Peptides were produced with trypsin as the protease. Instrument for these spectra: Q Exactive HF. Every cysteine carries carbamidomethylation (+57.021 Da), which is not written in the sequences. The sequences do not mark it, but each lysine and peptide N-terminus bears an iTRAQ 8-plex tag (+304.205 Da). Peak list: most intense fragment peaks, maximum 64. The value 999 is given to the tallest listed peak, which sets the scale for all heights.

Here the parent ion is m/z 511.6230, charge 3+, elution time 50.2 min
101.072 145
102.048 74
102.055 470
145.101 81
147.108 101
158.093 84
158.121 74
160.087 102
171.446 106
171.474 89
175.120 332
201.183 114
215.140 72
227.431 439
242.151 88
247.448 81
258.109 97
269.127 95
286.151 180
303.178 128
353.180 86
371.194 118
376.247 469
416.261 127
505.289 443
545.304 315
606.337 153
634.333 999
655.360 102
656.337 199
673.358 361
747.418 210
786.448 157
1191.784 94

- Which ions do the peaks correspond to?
  - 175.120: y1 +R
- 303.178: y2 +Q
- 416.261: y3 +I
- 545.304: y4 +E
- 673.358: y5 +Q
- 786.448: y6 +I
- 376.247: b1 +A
- 505.289: b2 +E
- 634.333: b3 +E
- 747.418: b4 +L
- 158.093: y1-NH3
- 286.151: y2-NH3
- 655.360: y5-H2O
- 656.337: y5-NH3
- 606.337: a3
- 242.151: internal-IQ
- 258.109: internal-QE
- 353.180: internal-IQE-H2O
- 371.194: internal-IQE
- 101.072: imm. Q
- 102.055: imm. E

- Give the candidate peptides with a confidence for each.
  AEELIQEIQR - 99%

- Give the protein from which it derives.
  Rab GTPase-binding effector protein 2 (RABEP2, A0A452FRQ6), residues 172 to 181; number of other genes with the same peptide: 1.

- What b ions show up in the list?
  b1, b2, b3 and b4.

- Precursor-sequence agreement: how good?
  Computed m/z 511.6244, giving -2.7 ppm error.